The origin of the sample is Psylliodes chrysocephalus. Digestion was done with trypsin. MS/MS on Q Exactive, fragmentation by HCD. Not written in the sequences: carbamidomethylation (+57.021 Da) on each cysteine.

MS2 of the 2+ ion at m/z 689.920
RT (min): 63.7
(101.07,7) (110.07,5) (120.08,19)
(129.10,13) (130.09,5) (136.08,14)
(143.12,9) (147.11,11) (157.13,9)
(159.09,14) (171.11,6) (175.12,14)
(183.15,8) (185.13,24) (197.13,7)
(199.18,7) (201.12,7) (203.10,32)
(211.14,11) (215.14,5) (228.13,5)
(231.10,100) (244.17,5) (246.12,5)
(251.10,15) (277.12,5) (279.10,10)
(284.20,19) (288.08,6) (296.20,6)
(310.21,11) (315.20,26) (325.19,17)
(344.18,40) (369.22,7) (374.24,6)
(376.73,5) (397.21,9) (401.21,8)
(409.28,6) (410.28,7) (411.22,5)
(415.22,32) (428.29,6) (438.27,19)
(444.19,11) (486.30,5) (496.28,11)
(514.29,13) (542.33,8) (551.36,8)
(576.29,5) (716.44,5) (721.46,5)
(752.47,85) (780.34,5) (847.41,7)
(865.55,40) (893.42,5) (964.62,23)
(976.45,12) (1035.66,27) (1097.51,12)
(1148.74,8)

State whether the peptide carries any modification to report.
Negative.

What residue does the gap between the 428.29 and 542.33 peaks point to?
The interval measures 114.04 and matches asparagine (N), residue mass 114.04.

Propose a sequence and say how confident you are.
* TEIAVLPINLPAK (99%)

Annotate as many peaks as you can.
231.10 = b2+ | 752.47 = y7+ | 865.55 = y8+ | 344.18 = b3+ | 415.22 = b4+ | 203.10 = a2+ | 1035.66 = y10+ | 315.20 = y3+ | 964.62 = y9+ | 438.27 = int LPIN | 325.19 = int PIN | 514.29 = b5+ | 129.10 = y1-H2O+ | 211.14 = int LP | 310.21 = int VLP | 496.28 = b5-H2O+ | 147.11 = y1+ | 397.21 = b4-H2O+ | 143.12 = int AV-CO | 183.15 = int LP-CO | 542.33 = y5+ | 1148.74 = y11+ | 201.12 = y2-NH3+ | 410.28 = y4-H2O+ | 428.29 = y4+ | 171.11 = int AV | 376.73 = y7++ | 130.09 = y1-NH3+ | 228.13 = int IN
Likely interfering peptide: IAVGFINCLMDK (2+, m/z 690.86): 185.13 = b2+ | 284.20 = b3+ | 780.34 = y6+ | 893.42 = y7+ | 1097.51 = y9+